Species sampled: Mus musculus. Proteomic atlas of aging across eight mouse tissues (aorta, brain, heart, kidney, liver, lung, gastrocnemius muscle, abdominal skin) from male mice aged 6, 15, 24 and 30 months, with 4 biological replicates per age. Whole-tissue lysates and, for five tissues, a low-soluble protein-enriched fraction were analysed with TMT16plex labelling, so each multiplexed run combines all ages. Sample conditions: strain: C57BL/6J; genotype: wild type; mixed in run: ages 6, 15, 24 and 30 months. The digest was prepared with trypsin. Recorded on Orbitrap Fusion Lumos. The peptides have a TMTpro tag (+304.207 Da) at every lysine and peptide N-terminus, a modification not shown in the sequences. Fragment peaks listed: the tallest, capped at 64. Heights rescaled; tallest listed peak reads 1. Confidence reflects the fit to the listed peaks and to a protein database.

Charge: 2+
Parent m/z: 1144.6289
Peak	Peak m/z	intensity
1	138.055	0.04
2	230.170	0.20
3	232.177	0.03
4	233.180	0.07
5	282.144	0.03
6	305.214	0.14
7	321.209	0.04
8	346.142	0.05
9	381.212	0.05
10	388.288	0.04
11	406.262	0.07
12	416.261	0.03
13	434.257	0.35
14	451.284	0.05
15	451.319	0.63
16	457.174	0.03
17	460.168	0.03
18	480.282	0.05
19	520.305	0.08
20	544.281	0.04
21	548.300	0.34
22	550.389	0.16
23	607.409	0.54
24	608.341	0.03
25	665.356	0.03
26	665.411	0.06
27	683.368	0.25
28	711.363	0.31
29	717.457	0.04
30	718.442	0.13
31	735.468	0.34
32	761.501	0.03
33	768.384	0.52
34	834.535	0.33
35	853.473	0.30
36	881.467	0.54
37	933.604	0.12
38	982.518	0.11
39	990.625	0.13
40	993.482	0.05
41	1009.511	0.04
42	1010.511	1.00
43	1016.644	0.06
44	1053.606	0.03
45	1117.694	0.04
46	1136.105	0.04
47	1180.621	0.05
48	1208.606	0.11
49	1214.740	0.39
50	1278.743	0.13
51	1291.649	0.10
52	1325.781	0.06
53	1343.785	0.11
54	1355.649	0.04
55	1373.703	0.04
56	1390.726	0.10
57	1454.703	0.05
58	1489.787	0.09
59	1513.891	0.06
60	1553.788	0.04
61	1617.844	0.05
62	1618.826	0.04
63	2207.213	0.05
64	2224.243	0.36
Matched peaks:
- y_1, 451.319
- y_2, 550.389
- y_3, 607.409
- y_4, 735.468
- y_5, 834.535
- y_6, 933.604
- y_9, 1278.743
- b_1, 434.257
- b_2, 548.300
- b_3, 711.363
- b_4, 768.384
- b_5, 881.467
- b_6, 1010.511
- b_8, 1208.606
- b_9, 1355.649
- b_10, 1454.703
- b_11, 1553.788
- y_4-H2O, 717.457
- y_4-NH3, 718.442
- y_7-CH4SO, 1016.644
- y_8-CH4SO, 1117.694
- y_9-CH4SO, 1214.740
- y_10-CH4SO, 1343.785
- y_12-CH4SO, 1513.891
- b_6-NH3, 993.482
- b_9-CH4SO, 1291.649
- b_11-CH4SO, 1489.787
- b_12-CH4SO, 1617.844
- a_1, 406.262
- a_2, 520.305
- a_3, 683.368
- a_5, 853.473
- a_6, 982.518
- a_8, 1180.621
- precursor-NH3²⁺, 1136.105
- internal-PTM(+15.99), 346.142
- internal-PTM(+15.99)VV, 544.281
- tag ion, 305.214
Proposed sequence: ENYGIEPTM(+15.99)VVQGVK - near certain
Modified residues: oxidation on M9
Precursor mass error: +2.3 ppm
Share of listed intensity explained: 82%
Cleavages seen: 13 of 14
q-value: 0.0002